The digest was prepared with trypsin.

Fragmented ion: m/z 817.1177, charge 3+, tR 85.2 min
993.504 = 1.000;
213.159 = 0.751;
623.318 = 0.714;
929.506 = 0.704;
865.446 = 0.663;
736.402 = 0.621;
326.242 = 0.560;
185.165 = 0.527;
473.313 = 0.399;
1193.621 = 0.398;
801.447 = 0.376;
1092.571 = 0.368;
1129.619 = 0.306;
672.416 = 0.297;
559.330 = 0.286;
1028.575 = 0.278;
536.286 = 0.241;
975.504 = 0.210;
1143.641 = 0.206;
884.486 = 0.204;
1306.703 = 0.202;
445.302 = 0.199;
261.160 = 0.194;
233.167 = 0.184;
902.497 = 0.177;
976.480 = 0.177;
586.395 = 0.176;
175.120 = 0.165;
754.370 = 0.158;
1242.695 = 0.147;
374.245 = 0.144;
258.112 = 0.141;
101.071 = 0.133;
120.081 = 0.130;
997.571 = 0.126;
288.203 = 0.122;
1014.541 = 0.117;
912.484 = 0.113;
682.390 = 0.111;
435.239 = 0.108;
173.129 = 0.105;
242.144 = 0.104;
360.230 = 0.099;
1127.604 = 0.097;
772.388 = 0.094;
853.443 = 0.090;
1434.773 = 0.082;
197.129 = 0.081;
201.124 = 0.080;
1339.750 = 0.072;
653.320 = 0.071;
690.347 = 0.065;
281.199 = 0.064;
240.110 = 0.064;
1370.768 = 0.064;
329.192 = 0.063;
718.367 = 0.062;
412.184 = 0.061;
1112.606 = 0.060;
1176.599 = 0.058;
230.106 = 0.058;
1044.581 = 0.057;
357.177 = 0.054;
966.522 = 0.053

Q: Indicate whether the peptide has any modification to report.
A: Yes, this peptide has oxidation on M20.

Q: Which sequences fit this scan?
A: VILFIGDGSLQLTVQEISTM[Oxidation]IR, probability 99%

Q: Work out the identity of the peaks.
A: 101.071 [Imm-Q], 120.081 [Imm-F], 173.129 [internal SL-CO], 175.120 [y1], 185.165 [a2], 201.124 [internal SL], 213.159 [b2], 233.167 [internal LF-CO], 261.160 [internal LF], 288.203 [y2], 326.242 [b3], 357.177 [internal VQE], 374.245 [internal ILF], 435.239 [y3], 473.313 [b4], 536.286 [y4], 586.395 [b5], 623.318 [y5], 736.402 [y6], 801.447 [y7-CH4SO], 865.446 [y7], 884.486 [b9-H2O], 902.497 [b9], 929.506 [y8-CH4SO], 976.480 [y8-NH3], 993.504 [y8], 997.571 [b10-H2O], 1028.575 [y9-CH4SO], 1092.571 [y9], 1129.619 [y10-CH4SO], 1143.641 [b11], 1176.599 [y10-NH3], 1193.621 [y10], 1306.703 [y11], 1370.768 [y12-CH4SO], 1434.773 [y12]

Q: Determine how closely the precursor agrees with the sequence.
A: Taking 817.1172 as the calculated m/z, the error equals +0.6 ppm.

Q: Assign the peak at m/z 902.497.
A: Ion b9 is the peak at m/z 902.497: the first 9 residues (VILFIGDGS), charge 1+.

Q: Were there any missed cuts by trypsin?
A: Count: 0.